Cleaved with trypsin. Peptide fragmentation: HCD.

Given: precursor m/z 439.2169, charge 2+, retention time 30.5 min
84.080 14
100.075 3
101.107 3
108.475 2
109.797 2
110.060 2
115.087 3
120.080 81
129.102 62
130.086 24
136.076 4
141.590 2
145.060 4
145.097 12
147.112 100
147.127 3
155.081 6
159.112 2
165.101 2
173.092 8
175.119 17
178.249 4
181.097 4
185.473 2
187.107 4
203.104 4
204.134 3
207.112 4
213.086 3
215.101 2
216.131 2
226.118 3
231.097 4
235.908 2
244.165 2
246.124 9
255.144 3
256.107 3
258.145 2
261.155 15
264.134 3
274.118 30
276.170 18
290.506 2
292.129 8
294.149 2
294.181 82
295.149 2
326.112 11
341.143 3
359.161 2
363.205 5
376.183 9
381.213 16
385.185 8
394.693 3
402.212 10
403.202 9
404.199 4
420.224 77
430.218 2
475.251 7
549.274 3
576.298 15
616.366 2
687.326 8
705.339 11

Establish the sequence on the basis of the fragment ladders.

The precursor at m/z 439.2169 with charge 2+ has a neutral mass of 876.419 Da.

For the y series, read from the C-terminus and start from water plus a proton (19.018):
y1 147.112: +128.094 = K
y2 261.155: +114.043 = N
y3 376.183: +115.028 = D
y4 475.251: +99.068 = V
y5 576.298: +101.047 = T
y6 705.339: +129.041 = E
From the final y ion to the whole peptide (MH+): 172.09 = a gap that could be A + T

Putting the steps together: (172.09 Da)ETVDNK. This is not a full sequence.

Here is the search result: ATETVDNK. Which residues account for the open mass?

- AT: calculated 172.085, observed 172.09
Peptide mass: 876.419 Da (calculated).

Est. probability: 0.99
Peak annotations:
84.080 → immonium K-NH3
101.107 → immonium K
129.102 → y1-H2O
130.086 → y1-NH3
145.097 → a2
147.112 → y1
155.081 → b2-H2O
173.092 → b2
261.155 → y2
376.183 → y3
394.693 → y7-H2O 2+
475.251 → y4
576.298 → y5
687.326 → y6-H2O
705.339 → y6